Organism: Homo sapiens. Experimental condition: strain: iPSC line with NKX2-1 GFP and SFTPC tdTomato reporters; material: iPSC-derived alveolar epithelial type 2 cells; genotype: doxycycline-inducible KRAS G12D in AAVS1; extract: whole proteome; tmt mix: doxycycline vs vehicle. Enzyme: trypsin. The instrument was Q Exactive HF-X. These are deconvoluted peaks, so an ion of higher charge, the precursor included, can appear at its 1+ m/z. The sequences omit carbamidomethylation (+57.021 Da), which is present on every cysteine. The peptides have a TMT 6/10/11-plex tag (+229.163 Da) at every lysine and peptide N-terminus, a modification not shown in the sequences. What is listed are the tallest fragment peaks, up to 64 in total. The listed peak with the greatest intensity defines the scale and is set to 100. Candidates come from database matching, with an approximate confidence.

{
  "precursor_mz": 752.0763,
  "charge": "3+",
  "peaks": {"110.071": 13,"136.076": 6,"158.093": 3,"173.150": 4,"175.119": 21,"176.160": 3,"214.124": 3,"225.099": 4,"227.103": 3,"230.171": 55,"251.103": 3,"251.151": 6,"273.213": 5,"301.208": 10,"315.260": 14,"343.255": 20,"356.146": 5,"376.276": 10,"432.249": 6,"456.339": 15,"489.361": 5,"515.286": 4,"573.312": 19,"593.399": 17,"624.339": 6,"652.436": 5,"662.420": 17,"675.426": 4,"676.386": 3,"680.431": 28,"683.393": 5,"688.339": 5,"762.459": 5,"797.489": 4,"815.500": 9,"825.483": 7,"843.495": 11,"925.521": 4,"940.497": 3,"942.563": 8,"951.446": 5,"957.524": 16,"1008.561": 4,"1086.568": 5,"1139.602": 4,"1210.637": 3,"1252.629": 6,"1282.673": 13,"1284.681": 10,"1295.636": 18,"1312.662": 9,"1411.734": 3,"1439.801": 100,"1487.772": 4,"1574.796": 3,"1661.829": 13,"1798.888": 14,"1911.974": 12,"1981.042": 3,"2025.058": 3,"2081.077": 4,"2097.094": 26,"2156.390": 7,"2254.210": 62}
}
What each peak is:
precursor 2254.210
whole tag 230.171
b4 680.431
y1 175.119
b1 343.255
y5 573.312
y11-NH3 1295.636
b4-H2O 662.420
b3 593.399
y8 957.524
b2 456.339
a1 315.260
y15 1798.888
immonium H 110.071
y14 1661.829
y16 1911.974
b5 843.495
y11 1312.662
a5 815.500
b6 942.563
b5-H2O 825.483
immonium Y 136.076
int(LH) 251.151
y9 1086.568
y6 688.339
a4 652.436
int(PEE) 356.146
int(HS) 225.099
y13 1574.796
int(PE) 227.103
y8-NH3 940.497
int(SY) 251.103
y1-NH3 158.093
b15 1981.042
y12 1411.734
Best candidate: ILHSYVPEEIRDGNQVR
Match confidence: 0.99
Alternative assignments: none
Elemental formula: C96[13C]4H161N28[15N]O30
Share of listed intensity explained: 63%
Backbone bonds with an ion: 12 of 16
Protein: 5-cytosine rRNA methyltransferase NSUN4 (NSUN4, Q96CB9)
Taxon: Homo sapiens